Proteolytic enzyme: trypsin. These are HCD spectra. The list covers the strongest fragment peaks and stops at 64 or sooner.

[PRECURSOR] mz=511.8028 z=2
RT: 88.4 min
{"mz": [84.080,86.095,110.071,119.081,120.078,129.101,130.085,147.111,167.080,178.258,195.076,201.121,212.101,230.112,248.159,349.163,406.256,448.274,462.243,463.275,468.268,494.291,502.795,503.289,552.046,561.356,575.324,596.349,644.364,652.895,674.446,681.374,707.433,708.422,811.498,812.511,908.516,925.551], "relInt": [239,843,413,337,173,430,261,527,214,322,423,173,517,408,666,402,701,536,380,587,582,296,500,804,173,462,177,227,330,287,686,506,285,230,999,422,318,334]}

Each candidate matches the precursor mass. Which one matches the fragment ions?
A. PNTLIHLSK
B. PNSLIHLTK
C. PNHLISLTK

C, which is PNHLISLTK. Matched fragment ions of the b and y series: 6 for A, 7 for B and 13 for C.

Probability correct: 99%
Assigned peaks:
m/z 84.080: imm K-NH3
m/z 86.095: imm L/I
m/z 110.071: imm H
m/z 129.101: y1-H2O
m/z 130.085: y1-NH3
m/z 147.111: y1
m/z 195.076: b2-NH3
m/z 201.121: internal IS
m/z 212.101: b2
m/z 248.159: y2
m/z 349.163: b3
m/z 406.256: y7^2+
m/z 448.274: y4
m/z 462.243: b4
m/z 463.275: y8^2+
m/z 502.795: prec-H2O^2+
m/z 503.289: prec-NH3^2+
m/z 561.356: y5
m/z 575.324: b5
m/z 674.446: y6
m/z 811.498: y7
m/z 908.516: y8-NH3
m/z 925.551: y8